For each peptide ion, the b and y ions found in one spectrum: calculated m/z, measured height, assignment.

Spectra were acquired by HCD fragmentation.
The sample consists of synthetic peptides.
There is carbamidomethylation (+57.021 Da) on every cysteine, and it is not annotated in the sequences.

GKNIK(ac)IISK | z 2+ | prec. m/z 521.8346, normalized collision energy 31
147.113: 12 y1
186.124: 60 b2
234.145: 42 y2
292.182: 1 b5^2
300.167: 14 b3
347.229: 19 y3
413.251: 9 b4
460.313: 16 y4
493.324: 10 y8^2
583.356: 11 b5
630.419: 47 y5
696.440: 19 b6
743.503: 37 y6
809.524: 15 b7
857.545: 100 y7
896.556: 4 b8

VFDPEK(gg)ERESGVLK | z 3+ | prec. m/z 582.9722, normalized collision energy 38
147.113: 38 y1
247.144: 12 b2
260.197: 30 y2
359.265: 2 y3
362.171: 3 b3
416.287: 2 y4
503.319: 5 y5
580.325: 7 y9^2
644.846: 7 y10^2
693.373: 100 y11^2
750.886: 16 y12^2
788.462: 7 y7
824.420: 10 y13^2
917.505: 9 y8
1159.643: 7 y9
1288.686: 4 y10
1385.738: 4 y11
1388.644: 3 b11

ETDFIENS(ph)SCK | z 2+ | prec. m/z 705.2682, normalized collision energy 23
147.113: 11 y1
231.098: 17 b2
346.124: 18 b3
394.175: 9 y3
493.193: 28 b4
532.710: 9 y8^2
561.174: 13 y4
590.223: 12 y9^2
606.277: 24 b5
675.217: 36 y5
735.320: 10 b6
804.259: 100 y6
917.343: 95 y7
1064.412: 37 y8
1179.439: 39 y9

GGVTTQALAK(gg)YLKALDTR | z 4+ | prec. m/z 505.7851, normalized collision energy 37
115.050: 7 b2
175.119: 2 y1
214.119: 7 b3
276.167: 100 y2
315.166: 5 b4
352.208: 3 y6^2
391.194: 8 y3
408.751: 1 y7^2
416.214: 1 b5
490.282: 4 y8^2
504.278: 9 y4
575.315: 25 y5
582.325: 2 b16^3
611.351: 13 y9^2
615.310: 2 b7
646.870: 23 y10^2
703.410: 34 y6
738.930: 18 y12^2
802.960: 4 y13^2
816.494: 13 y7
853.483: 1 y14^2
979.557: 18 y8
1221.695: 3 y9
1292.732: 4 y10

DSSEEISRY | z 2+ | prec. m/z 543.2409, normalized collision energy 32
182.081: 13 y1
203.066: 20 b2
290.098: 3 b3
338.182: 9 y2
419.141: 3 b4
425.214: 60 y3
538.298: 68 y4
548.183: 4 b5
667.341: 100 y5
796.384: 49 y6
883.416: 57 y7
904.401: 5 b8
970.448: 2 y8

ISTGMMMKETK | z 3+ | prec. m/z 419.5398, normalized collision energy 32
147.113: 52 y1
201.123: 30 b2
248.160: 99 y2
318.673: 2 y5^2
359.193: 47 b4
377.203: 37 y3
384.193: 18 y6^2
449.713: 20 y7^2
478.224: 44 y8^2
505.298: 53 y4
528.748: 33 y9^2
572.264: 24 y10^2
621.273: 10 b6
636.339: 78 y5
752.314: 2 b7
767.379: 100 y6
880.409: 2 b8
898.419: 24 y7
955.441: 68 y8
1056.489: 2 y9

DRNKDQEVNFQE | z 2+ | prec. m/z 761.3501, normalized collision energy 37
148.060: 10 y1
272.135: 16 b2
379.183: 10 b6^2
386.178: 21 b3
423.187: 10 y3
443.704: 33 b7^2
493.239: 34 b8^2
514.273: 30 b4
537.230: 2 y4
550.260: 32 b9^2
623.794: 22 b10^2
629.300: 100 b5
687.823: 2 b11^2
757.359: 28 b6
886.401: 88 b7
985.470: 38 b8
1099.513: 54 b9
1246.581: 12 b10

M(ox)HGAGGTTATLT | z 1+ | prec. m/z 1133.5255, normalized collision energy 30
285.102: 92 b2
342.123: 74 b3
413.160: 100 b4
470.182: 38 b5
527.203: 40 b6
628.251: 31 b7
729.298: 45 b8
800.336: 77 b9
849.431: 57 y10
901.383: 72 b10
986.490: 91 y11
1014.467: 97 b11